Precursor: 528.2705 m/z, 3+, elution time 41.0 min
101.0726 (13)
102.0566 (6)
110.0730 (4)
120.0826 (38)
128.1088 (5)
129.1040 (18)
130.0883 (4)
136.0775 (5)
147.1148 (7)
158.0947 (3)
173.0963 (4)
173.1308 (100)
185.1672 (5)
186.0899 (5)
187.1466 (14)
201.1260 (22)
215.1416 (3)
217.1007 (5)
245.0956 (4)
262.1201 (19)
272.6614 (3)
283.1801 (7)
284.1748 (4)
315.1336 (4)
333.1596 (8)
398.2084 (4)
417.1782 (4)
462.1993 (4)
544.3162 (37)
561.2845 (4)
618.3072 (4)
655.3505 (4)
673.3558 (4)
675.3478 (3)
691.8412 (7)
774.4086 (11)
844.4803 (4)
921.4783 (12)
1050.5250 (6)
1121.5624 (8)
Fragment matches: 173.1308: a2, 120.0826: imm. F, 544.3162: y5, 201.1260: b2, 262.1201: int. FN, 129.1040: y1-H2O, 921.4783: y8, 774.4086: y7, 1121.5624: y10, 333.1596: int. FNA, 691.8412: y12++, 283.1801: int. PGK, 147.1148: y1, 1050.5250: y9, 102.0566: imm. E, 186.0899: int. NA, 655.3505: y6-H2O, 398.2084: int. PGKD, 315.1336: int. NAE, 673.3558: y6, 561.2845: y10++, 618.3072: y11++, 130.0883: y1-NH3, 158.0947: int. NA-CO, 272.6614: y5++
Sequence: TVFNAEFTEPGKDK (confident, 99%)
Theoretical neutral mass: 1581.7675 Da | Precursor mass error: +14.0 ppm | Explained intensity: 81% | Backbone bonds with an ion: 9 of 13 | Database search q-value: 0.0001 | Measured neutral mass: 1581.790 Da | Order not fixed by the main ion series: T1-V2, P10-D13

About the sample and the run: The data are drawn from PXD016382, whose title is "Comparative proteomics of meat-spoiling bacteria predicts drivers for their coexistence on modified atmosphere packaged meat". Recorded for this sample: material: bacterial cells; medium: meat simulation medium; time: exponential growth phase. Protein cleavage by trypsin. The instrument in this experiment was Q Exactive HF-X; ions were fragmented by HCD.